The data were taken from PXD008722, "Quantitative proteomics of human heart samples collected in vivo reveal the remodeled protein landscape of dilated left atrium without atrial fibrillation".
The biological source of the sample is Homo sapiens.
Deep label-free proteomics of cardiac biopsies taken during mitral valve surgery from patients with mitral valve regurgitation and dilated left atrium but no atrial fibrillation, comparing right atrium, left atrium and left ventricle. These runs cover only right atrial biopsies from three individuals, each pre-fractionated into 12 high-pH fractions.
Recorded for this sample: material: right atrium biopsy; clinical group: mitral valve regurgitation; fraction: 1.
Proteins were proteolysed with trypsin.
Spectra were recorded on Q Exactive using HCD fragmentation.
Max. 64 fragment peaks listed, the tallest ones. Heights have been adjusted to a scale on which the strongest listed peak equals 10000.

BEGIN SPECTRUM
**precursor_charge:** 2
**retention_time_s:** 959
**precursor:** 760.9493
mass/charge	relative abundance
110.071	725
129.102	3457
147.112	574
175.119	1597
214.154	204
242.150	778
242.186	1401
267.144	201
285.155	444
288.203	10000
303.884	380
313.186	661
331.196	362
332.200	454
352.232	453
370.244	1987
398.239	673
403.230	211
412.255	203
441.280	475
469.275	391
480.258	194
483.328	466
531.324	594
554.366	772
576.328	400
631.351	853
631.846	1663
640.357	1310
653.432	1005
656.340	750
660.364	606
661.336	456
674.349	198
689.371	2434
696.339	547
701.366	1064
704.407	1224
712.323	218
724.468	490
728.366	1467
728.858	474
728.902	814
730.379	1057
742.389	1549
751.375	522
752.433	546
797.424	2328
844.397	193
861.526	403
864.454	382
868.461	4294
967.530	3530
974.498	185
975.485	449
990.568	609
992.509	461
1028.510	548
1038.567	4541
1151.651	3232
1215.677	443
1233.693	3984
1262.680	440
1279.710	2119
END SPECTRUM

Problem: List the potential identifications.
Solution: {"LKQLAVAHEKDIR": "99%"}

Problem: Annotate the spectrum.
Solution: 110.071 H immonium | 175.119 y1 | 214.154 QL-CO internal | 242.150 QL internal | 242.186 b2 | 288.203 y2 | 313.186 QLA internal | 352.232 b3-H2O | 370.244 b3 | 403.230 y3 | 412.255 QLAV internal | 441.280 KQLA internal | 483.328 b4 | 531.324 y4 | 554.366 b5 | 576.328 y10²⁺ | 631.351 y11-H2O²⁺ | 631.846 y11-NH3²⁺ | 640.357 y11²⁺ | 653.432 b6 | 660.364 y5 | 704.407 y12²⁺ | 724.468 b7 | 752.433 precursor-NH3²⁺ | 797.424 y6 | 861.526 b8 | 868.461 y7 | 967.530 y8 | 990.568 b9 | 1038.567 y9 | 1151.651 y10 | 1215.677 b11-H2O | 1233.693 b11 | 1262.680 y11-NH3 | 1279.710 y11